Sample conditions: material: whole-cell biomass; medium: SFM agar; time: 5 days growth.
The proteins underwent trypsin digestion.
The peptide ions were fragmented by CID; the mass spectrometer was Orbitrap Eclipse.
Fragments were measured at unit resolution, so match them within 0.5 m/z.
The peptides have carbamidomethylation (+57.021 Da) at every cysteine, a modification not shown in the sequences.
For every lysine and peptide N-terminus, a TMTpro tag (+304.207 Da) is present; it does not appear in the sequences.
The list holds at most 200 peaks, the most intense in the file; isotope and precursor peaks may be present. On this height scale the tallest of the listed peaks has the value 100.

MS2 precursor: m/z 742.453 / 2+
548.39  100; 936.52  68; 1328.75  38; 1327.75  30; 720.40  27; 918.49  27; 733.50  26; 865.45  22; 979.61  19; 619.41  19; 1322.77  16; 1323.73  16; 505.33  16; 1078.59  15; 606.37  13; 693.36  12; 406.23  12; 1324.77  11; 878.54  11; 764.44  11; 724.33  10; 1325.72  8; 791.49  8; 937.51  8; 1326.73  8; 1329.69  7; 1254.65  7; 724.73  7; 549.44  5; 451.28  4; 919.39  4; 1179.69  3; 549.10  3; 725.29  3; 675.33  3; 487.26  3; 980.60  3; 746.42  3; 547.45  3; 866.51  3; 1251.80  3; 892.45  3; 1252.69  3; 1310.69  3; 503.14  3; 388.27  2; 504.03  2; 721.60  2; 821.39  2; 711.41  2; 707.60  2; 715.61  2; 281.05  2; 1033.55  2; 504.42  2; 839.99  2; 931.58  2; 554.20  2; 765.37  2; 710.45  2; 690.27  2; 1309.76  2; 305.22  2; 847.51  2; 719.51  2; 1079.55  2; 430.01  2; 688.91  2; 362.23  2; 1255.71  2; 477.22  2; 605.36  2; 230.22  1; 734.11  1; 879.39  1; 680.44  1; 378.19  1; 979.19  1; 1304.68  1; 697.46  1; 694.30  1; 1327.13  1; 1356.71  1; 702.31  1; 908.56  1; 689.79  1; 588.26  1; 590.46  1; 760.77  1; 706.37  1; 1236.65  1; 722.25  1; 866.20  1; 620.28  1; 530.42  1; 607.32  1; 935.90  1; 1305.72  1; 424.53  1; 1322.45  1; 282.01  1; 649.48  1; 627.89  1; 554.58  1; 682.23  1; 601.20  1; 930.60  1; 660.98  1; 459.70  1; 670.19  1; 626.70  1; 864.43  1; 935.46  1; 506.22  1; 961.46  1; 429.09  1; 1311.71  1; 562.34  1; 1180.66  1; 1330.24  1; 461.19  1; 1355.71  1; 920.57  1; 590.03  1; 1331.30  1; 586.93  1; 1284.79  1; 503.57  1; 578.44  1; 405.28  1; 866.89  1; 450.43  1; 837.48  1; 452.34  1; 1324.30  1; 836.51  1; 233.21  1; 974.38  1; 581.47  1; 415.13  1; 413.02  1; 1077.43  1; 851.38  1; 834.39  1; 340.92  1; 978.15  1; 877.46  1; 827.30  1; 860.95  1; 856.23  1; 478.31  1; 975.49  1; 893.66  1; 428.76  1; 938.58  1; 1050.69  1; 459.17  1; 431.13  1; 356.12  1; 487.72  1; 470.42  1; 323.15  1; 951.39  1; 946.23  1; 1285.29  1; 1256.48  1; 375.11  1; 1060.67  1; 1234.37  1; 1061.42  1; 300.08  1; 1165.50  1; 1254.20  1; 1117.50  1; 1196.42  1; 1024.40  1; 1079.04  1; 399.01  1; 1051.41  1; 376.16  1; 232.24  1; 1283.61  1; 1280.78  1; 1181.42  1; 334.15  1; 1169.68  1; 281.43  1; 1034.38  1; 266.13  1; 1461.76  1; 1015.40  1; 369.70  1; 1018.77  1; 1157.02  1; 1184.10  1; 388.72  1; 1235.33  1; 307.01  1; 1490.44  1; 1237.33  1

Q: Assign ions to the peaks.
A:
- 451.28: y(1)
- 548.39: y(2)
- 619.41: y(3)
- 720.40: y(4)
- 791.49: y(5)
- 878.54: y(6)
- 979.61: y(7)
- 1078.59: y(8)
- 406.23: b(1)
- 505.33: b(2)
- 606.37: b(3)
- 693.36: b(4)
- 764.44: b(5)
- 865.45: b(6)
- 936.52: b(7)
- 1033.55: b(8)
- 487.26: b(2)-H2O
- 675.33: b(4)-H2O
- 746.42: b(5)-H2O
- 918.49: b(7)-H2O
- 733.50: precursor-H2O^2+
- 452.34: y(1) 13C
- 506.22: b(2) 13C
- 607.32: b(3) 13C
- 620.28: y(3) 13C
- 694.30: b(4) 13C
- 765.37: b(5) 13C
- 879.39: y(6) 13C
- 919.39: b(7)-H2O 13C
- 937.51: b(7) 13C
- 980.60: y(7) 13C
- 1034.38: b(8) 13C

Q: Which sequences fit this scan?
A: TVTSATAPK - very high, 99%

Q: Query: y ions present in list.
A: y1, y2, y3, y4, y5, y6, y7 and y8.

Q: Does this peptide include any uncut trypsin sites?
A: None present.